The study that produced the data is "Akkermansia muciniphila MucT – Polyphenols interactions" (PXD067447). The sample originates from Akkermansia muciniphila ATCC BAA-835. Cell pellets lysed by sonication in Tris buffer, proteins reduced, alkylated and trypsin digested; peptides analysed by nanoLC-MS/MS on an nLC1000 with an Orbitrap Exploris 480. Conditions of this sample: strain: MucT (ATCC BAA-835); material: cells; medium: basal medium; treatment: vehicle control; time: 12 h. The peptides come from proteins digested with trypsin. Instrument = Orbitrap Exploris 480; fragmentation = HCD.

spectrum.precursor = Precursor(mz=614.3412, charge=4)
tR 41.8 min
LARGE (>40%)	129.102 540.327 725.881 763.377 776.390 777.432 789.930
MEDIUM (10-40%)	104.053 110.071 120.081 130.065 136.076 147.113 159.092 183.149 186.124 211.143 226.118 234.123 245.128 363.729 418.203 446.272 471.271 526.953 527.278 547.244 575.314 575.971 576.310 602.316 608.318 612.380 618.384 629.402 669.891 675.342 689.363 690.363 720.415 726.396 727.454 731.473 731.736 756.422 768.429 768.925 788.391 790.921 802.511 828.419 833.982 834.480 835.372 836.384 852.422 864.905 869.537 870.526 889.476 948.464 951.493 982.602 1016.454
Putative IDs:
1. GKWVMWLNTDDRLLPGALAAVK	99%
PTMs: none; Error: +4.2 ppm; Intensity explained: 35%; Bond coverage: 11 of 21; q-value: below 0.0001; Protein match: Glycosyl transferase family 2 (Amuc_1581, B2ULL4); Residues: 81-102; Organism: Akkermansia muciniphila; Precursor neutral mass: 2453.336 Da
Ion assignments: 147.113 y1 | 629.402 y7 | 363.729 y8++ | 612.380 y12++ | 669.891 y13++ | 720.415 y14++ | 777.432 y15++ | 833.982 y16++ | 186.124 b2 | 471.271 b4 | 602.316 b5 | 788.391 b6 | 129.102 y1-H2O | 768.429 y15-H2O++ | 768.925 y15-NH3++ | 226.118 int(PGA) | 104.053 imm(M) | 159.092 imm(W) | 834.480 y16++ M+1
Looks chimeric with: NFKAEVYVLTKEEGGR (3+), giving 418.203 y4 | 547.244 y5 | 675.342 y6 | 689.363 b6 | 776.390 y7 | 852.422 b7 | 889.476 y8 | 951.493 b8